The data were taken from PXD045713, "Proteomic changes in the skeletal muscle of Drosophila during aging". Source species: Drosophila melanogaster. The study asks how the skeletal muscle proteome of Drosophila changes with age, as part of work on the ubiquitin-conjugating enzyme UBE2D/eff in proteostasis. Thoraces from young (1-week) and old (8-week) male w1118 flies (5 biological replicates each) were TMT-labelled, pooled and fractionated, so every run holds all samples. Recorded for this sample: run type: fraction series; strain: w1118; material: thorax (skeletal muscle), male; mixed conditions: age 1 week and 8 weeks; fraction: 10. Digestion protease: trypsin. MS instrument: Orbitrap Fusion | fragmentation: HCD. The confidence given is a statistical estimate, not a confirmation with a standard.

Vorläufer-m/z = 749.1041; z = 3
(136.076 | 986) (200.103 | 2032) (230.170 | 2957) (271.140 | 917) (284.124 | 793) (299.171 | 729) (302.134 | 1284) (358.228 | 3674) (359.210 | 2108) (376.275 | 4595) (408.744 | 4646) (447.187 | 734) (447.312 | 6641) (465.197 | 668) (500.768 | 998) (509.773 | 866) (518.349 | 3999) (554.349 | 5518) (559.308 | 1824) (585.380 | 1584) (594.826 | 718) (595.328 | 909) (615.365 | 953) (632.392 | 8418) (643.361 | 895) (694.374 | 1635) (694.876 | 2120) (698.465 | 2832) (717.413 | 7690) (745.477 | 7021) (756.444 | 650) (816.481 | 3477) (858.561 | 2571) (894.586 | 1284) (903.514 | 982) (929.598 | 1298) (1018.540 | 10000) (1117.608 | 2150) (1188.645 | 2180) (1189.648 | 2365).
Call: [TMT6plex]-QPVYVSDVAQAIINAAK[TMT6plex]
Certainty: confident
Modifications: a TMT 6/10/11-plex tag on the N-terminus and a TMT 6/10/11-plex tag on K17
Molecular formula: C96[13C]8H171N23[15N]2O29
Monoisotopic mass: 2244.2884 Da
Precursor mass error: +0.9 ppm
Intensity explained: 78%
Backbone bonds with an ion: 15 of 16
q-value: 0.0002
Observed mass: 2244.290 Da
Fragment matches:
(136.076 | 986) [immonium Y] (200.103 | 2032) [int AQ] (230.170 | 2957) [whole tag] (271.140 | 917) [int AQA] (284.124 | 793) [int VSD-H2O] (299.171 | 729) [int VAQ] (302.134 | 1284) [int VSD] (358.228 | 3674) [b1] (359.210 | 2108) [n/a] (376.275 | 4595) [y1] (408.744 | 4646) [n/a] (447.187 | 734) [n/a] (447.312 | 6641) [y2] (465.197 | 668) [int YVSD] (500.768 | 998) [n/a] (509.773 | 866) [n/a] (518.349 | 3999) [y3] (554.349 | 5518) [b3] (559.308 | 1824) [n/a] (585.380 | 1584) [n/a] (594.826 | 718) [n/a] (595.328 | 909) [n/a] (615.365 | 953) [y4-NH3] (632.392 | 8418) [y4] (643.361 | 895) [n/a] (694.374 | 1635) [n/a] (694.876 | 2120) [n/a] (698.465 | 2832) [n/a] (717.413 | 7690) [b4] (745.477 | 7021) [y5] (756.444 | 650) [n/a] (816.481 | 3477) [b5] (858.561 | 2571) [y6] (894.586 | 1284) [n/a] (903.514 | 982) [b6] (929.598 | 1298) [y7] (1018.540 | 10000) [b7] (1117.608 | 2150) [b8] (1188.645 | 2180) [b9] (1189.648 | 2365) [b9 isotope].